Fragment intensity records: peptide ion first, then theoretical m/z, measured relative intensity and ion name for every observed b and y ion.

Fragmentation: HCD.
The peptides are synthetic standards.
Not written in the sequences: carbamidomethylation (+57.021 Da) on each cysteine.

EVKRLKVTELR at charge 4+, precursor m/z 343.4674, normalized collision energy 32
1) 175.119 <0.48> (y1)
2) 259.650 <0.01> (y4++)
3) 288.203 <1.00> (y2)
4) 338.885 <0.03> (y8+++)
5) 357.213 <0.01> (b3)
6) 381.584 <0.04> (y9+++)
7) 414.607 <0.02> (y10+++)
8) 417.246 <0.49> (y3)
9) 427.285 <0.02> (b7++)
10) 507.825 <0.02> (y8++)
11) 518.293 <0.33> (y4)
12) 571.872 <0.05> (y9++)
13) 617.362 <0.07> (y5)

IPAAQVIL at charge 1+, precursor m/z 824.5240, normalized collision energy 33
1) 211.144 <0.13> (b2)
2) 245.186 <0.03> (y2)
3) 282.181 <0.11> (b3)
4) 353.218 <0.23> (b4)
5) 472.313 <0.02> (y4)
6) 481.277 <0.64> (b5)
7) 580.345 <1.00> (b6)
8) 693.429 <0.23> (b7)
9) 711.440 <0.09> (y7)

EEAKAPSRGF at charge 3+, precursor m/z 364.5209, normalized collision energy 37
1) 166.086 <0.06> (y1)
2) 223.108 <0.06> (y2)
3) 259.092 <0.02> (b2)
4) 282.150 <0.24> (y5++)
5) 379.209 <0.13> (y3)
6) 381.716 <0.02> (y7++)
7) 417.235 <0.04> (y8++)
8) 466.241 <0.89> (y4)
9) 563.294 <1.00> (y5)
10) 634.331 <0.42> (y6)
11) 762.426 <0.02> (y7)

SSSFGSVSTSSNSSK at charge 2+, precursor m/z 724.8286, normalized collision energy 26
1) 147.113 <0.02> (y1)
2) 175.071 <0.08> (b2)
3) 234.145 <0.04> (y2)
4) 262.103 <0.08> (b3)
5) 321.177 <0.04> (y3)
6) 409.172 <0.03> (b4)
7) 435.220 <0.05> (y4)
8) 466.193 <0.04> (b5)
9) 522.252 <0.08> (y5)
10) 553.225 <0.04> (b6)
11) 594.281 <0.11> (y12++)
12) 609.284 <0.17> (y6)
13) 637.797 <0.09> (y13++)
14) 652.294 <0.04> (b7)
15) 681.313 <0.01> (y14++)
16) 710.332 <0.26> (y7)
17) 739.326 <0.01> (b8)
18) 797.364 <1.00> (y8)
19) 896.432 <0.34> (y9)
20) 983.464 <0.32> (y10)
21) 1040.485 <0.71> (y11)
22) 1187.554 <0.14> (y12)
23) 1274.586 <0.06> (y13)

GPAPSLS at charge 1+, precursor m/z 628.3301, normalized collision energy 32
1) 155.081 <0.17> (b2)
2) 219.134 <0.13> (y2)
3) 226.119 <0.12> (b3)
4) 306.166 <0.04> (y3)
5) 323.171 <0.06> (b4)
6) 403.219 <1.00> (y4)
7) 410.203 <0.06> (b5)
8) 474.256 <0.04> (y5)
9) 523.287 <0.14> (b6)

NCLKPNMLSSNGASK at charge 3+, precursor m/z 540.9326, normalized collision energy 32
1) 147.113 <0.08> (y1)
2) 234.145 <0.08> (y2)
3) 275.081 <0.21> (b2)
4) 362.203 <0.06> (y4)
5) 382.201 <0.02> (y8++)
6) 388.165 <0.09> (b3)
7) 429.702 <0.03> (b7++)
8) 476.246 <0.09> (y5)
9) 553.269 <0.17> (y11++)
10) 563.278 <0.23> (y6)
11) 573.276 <0.02> (b10++)
12) 617.316 <0.09> (y12++)
13) 650.310 <1.00> (y7)
14) 673.858 <0.10> (y13++)
15) 727.356 <0.09> (b6)
16) 753.874 <0.09> (y14++)
17) 763.394 <0.26> (y8)
18) 858.396 <0.16> (b7)
19) 894.435 <0.04> (y9)
20) 1008.478 <0.02> (y10)
21) 1105.531 <0.22> (y11)

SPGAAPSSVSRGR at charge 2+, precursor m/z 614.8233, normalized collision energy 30
1) 175.119 <0.21> (y1)
2) 185.092 <0.15> (b2)
3) 242.114 <0.25> (b3)
4) 313.151 <0.38> (b4)
5) 384.188 <0.68> (b5)
6) 423.233 <0.53> (y8++)
7) 458.752 <0.31> (y9++)
8) 475.274 <0.06> (y4)
9) 494.270 <0.07> (y10++)
10) 522.781 <0.88> (y11++)
11) 571.307 <0.48> (y12++)
12) 845.459 <1.00> (y8)
13) 916.496 <0.22> (y9)
14) 1044.554 <0.10> (y11)

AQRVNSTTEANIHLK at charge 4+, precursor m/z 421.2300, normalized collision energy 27
1) 147.113 <0.18> (y1)
2) 178.606 <0.07> (b3++)
3) 199.132 <0.04> (y3++)
4) 200.103 <0.12> (b2)
5) 228.140 <0.04> (b4++)
6) 255.674 <0.05> (y4++)
7) 260.197 <0.24> (y2)
8) 285.161 <0.15> (b5++)
9) 309.175 <0.06> (y8+++)
10) 312.695 <0.04> (y5++)
11) 328.677 <0.08> (b6++)
12) 348.214 <0.21> (y6++)
13) 356.204 <0.25> (b3)
14) 397.256 <0.45> (y3)
15) 429.725 <0.02> (b8++)
16) 455.272 <0.20> (b4)
17) 463.259 <0.57> (y8++)
18) 494.246 <0.04> (b9++)
19) 494.939 <0.12> (y13+++)
20) 510.340 <0.23> (y4)
21) 513.783 <0.13> (y9++)
22) 537.625 <0.08> (y14+++)
23) 557.299 <0.08> (y10++)
24) 569.315 <0.37> (b5)
25) 614.320 <0.02> (y11++)
26) 624.383 <0.43> (y5)
27) 656.347 <0.21> (b6)
28) 695.420 <1.00> (y6)
29) 757.395 <0.07> (b7)
30) 824.462 <0.46> (y7)
31) 858.443 <0.03> (b8)
32) 925.510 <0.24> (y8)
33) 1026.558 <0.03> (y9)

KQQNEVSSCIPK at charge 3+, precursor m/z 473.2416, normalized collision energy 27
1) 147.113 <0.03> (y1)
2) 244.166 <0.37> (y2)
3) 250.135 <0.02> (b4++)
4) 257.161 <0.02> (b2)
5) 302.660 <0.02> (y5++)
6) 314.656 <0.22> (b5++)
7) 346.176 <0.06> (y6++)
8) 357.250 <0.03> (y3)
9) 385.219 <0.06> (b3)
10) 407.706 <0.03> (b7++)
11) 499.262 <0.15> (b4)
12) 517.280 <0.08> (y4)
13) 604.312 <0.16> (y5)
14) 628.305 <0.68> (b5)
15) 691.344 <1.00> (y6)
16) 727.373 <0.06> (b6)
17) 790.413 <0.13> (y7)